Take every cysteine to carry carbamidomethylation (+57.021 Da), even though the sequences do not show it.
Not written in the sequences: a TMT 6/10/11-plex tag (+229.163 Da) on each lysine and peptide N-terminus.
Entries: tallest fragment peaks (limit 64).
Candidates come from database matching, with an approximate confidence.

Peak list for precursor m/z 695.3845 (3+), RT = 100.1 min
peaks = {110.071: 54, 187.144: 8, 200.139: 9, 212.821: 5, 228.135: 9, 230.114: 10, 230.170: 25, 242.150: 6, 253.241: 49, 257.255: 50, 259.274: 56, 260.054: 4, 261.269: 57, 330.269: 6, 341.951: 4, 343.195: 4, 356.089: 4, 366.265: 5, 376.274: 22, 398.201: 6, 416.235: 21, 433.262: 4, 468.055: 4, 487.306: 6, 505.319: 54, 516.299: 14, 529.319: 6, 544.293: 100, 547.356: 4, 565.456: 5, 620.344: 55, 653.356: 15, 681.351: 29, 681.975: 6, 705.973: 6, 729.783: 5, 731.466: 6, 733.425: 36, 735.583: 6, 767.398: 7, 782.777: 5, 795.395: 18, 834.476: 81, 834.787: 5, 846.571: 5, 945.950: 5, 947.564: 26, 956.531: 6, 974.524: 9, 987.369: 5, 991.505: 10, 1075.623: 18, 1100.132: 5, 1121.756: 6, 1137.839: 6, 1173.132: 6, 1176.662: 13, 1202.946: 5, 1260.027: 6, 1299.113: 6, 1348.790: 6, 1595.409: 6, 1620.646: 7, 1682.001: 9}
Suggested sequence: GEQHNLTQITLDEK
Reliability: 0.99
PTMs: only the fixed ones | Molecular formula: C84[13C]8H152N22[15N]2O30 | Monoisotopic mass: 2083.1315 Da | Precursor mass error: +0.1 ppm | Explained intensity: 61% | Bonds covered: 12 of 13 | Protein: Uncharacterized protein (MGAL_10B076897, A0A8B6DI09) | Residues: 270-283 | Species: Mytilus galloprovincialis | Measured neutral mass: 2083.132 Da | Residues the ladder does not order: G1-E2
What each peak is: {"544.293": "b3+", "834.476": "y5+", "620.344": "y3+", "110.071": "imm H", "505.319": "y2+", "733.425": "y4+", "681.351": "b4+", "947.564": "y6+", "230.170": "whole tag", "376.274": "y1+", "416.235": "b2+", "1075.623": "y7+", "795.395": "b5+", "653.356": "a4+", "516.299": "a3+", "1176.662": "y8+", "230.114": "int(TQ)", "200.139": "int(NL-CO)", "228.135": "int(NL)", "767.398": "a5+", "398.201": "b5++", "487.306": "y2-H2O+", "242.150": "int(QI)", "343.195": "int(LTQ)"}

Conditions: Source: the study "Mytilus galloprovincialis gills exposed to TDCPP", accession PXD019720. The material is from Mytilus galloprovincialis. Experimental condition: run type: fraction series; material: gills; mixed conditions: control, solvent control (acetone) and TDCPP 10 µg/L at 7 and 28 days; extract: high pH reversed-phase peptide fraction; fraction: fraction 3. Proteins were cut into peptides with trypsin. Analysis was carried out on LTQ Orbitrap Elite.